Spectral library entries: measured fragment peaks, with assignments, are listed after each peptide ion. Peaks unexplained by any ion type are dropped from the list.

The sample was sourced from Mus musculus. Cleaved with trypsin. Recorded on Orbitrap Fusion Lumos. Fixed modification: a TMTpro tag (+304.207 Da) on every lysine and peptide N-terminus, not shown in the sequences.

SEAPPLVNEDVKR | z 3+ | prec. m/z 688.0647
-----
'175.119' '0.468' (y1+)
'305.215' '0.238' (cleaved tag)
'353.749' '0.155' (y3++)
'392.247' '0.136' (b1+)
'521.290' '0.292' (b2+)
'592.328' '0.568' (b3+)
'706.492' '0.121' (y3+)
'821.522' '0.076' (y4+)
'899.514' '0.087' (b6+)
'1064.603' '0.131' (y6+)
'1163.679' '0.068' (y7+)
'1373.812' '0.275' (y9+)
'1374.811' '0.395' (y9+ isotope)
'1470.866' '1.000' (y10+)
'1541.906' '0.153' (y11+)
-----
How sure: 0.99

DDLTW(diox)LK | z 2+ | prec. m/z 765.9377
-----
'305.214' '0.389' (cleaved tag)
'420.242' '0.191' (b1+)
'451.320' '1.000' (y1+)
'535.268' '0.607' (b2+)
'564.404' '0.275' (y2+)
'648.352' '0.258' (b3+)
'731.389' '0.084' (b4-H2O+)
'756.939' '0.081' (precursor-H2O++)
'782.474' '0.113' (y3+)
'883.519' '0.157' (y4+)
'949.460' '0.084' (b5-H2O+)
'967.469' '0.403' (b5+)
'996.601' '0.198' (y5+)
'1080.554' '0.190' (b6+)
'1111.632' '0.099' (y6+)
-----
How sure: 0.90

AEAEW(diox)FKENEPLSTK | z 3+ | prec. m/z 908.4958
-----
'305.214' '0.417' (cleaved tag)
'348.256' '0.122' (a1+)
'376.251' '0.316' (b1+)
'451.320' '0.458' (y1+)
'477.298' '0.077' (a2+)
'505.293' '0.272' (b2+)
'552.367' '0.284' (y2+)
'576.330' '0.150' (b3+)
'639.399' '0.532' (y3+)
'705.373' '0.211' (b4+)
'752.484' '0.090' (y4+)
'831.527' '0.063' (y5-H2O+)
'849.536' '1.000' (y5+)
'923.441' '0.208' (b5+)
'937.974' '0.134' (b10++)
'960.565' '0.074' (y6-H2O+)
'978.579' '0.132' (y6+)
'1042.516' '0.067' (a6+)
'1070.511' '0.100' (b6+)
'1092.623' '0.067' (y7+)
'1221.671' '0.068' (y8+)
'1502.816' '0.091' (b7+)
'1631.852' '0.091' (b8+)
'1745.885' '0.099' (b9+)
-----
How sure: 0.90

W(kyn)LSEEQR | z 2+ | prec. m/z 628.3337
-----
'112.087' '0.068' (immonium R-NH3)
'158.092' '0.131' (y1-NH3+)
'175.119' '0.622' (y1+)
'285.167' '0.076' (y2-H2O+)
'286.151' '0.220' (y2-NH3+)
'303.177' '1.000' (y2+)
'305.214' '0.425' (cleaved tag)
'432.220' '0.312' (y3+)
'467.293' '0.132' (a1+)
'495.288' '0.302' (b1+)
'561.262' '0.066' (y4+)
'608.372' '0.211' (b2+)
'648.294' '0.144' (y5+)
'695.405' '0.232' (b3+)
'761.378' '0.282' (y6+)
'796.449' '0.103' (a4+)
'824.446' '0.406' (b4+)
'925.492' '0.101' (a5+)
'953.489' '0.417' (b5+)
-----
How sure: 0.90